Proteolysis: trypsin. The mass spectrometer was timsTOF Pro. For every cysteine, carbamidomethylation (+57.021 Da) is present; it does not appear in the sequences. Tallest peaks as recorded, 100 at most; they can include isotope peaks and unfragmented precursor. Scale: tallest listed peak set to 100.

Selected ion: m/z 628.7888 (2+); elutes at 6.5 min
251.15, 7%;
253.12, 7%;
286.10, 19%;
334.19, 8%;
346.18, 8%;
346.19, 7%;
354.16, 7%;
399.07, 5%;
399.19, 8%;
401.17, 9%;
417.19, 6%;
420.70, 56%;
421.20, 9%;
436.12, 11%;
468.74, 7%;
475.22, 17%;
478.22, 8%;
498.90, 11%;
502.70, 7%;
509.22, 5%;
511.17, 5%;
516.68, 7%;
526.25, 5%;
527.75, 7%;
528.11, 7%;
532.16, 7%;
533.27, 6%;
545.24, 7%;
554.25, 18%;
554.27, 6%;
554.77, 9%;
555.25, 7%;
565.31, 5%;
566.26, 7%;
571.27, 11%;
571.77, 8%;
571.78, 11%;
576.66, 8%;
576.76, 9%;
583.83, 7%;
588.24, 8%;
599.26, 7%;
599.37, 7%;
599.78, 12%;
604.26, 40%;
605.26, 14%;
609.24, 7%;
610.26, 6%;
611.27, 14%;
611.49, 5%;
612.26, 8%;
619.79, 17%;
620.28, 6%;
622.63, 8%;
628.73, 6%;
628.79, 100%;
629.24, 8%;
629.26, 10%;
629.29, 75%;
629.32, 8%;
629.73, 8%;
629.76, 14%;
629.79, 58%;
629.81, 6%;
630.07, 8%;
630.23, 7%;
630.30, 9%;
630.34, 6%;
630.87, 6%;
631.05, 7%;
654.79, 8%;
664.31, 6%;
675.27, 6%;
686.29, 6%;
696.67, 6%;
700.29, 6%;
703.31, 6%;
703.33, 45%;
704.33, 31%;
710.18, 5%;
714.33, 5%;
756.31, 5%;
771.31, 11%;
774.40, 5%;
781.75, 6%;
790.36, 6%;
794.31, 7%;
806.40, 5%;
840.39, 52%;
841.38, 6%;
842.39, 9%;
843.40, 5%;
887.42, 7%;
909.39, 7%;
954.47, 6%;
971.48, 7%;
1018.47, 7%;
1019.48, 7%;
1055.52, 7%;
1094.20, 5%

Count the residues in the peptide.
11 residues in total.

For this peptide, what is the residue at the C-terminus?
Arginine, R.

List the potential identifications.
* DSTIHVEENGR, probability 99%

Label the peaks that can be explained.
286.10 (b3-H2O), 346.18 (y3), 399.19 (b4-H2O), 417.19 (b4), 420.70 (y7++), 475.22 (y4), 554.25 (b5), 555.25 (b5 13C), 604.26 (y5), 605.26 (y5 13C), 619.79 (precursor-H2O++), 620.28 (precursor-NH3++), 628.79 (precursor++), 629.29 (precursor++ 13C), 703.33 (y6), 704.33 (y6 13C), 840.39 (y7)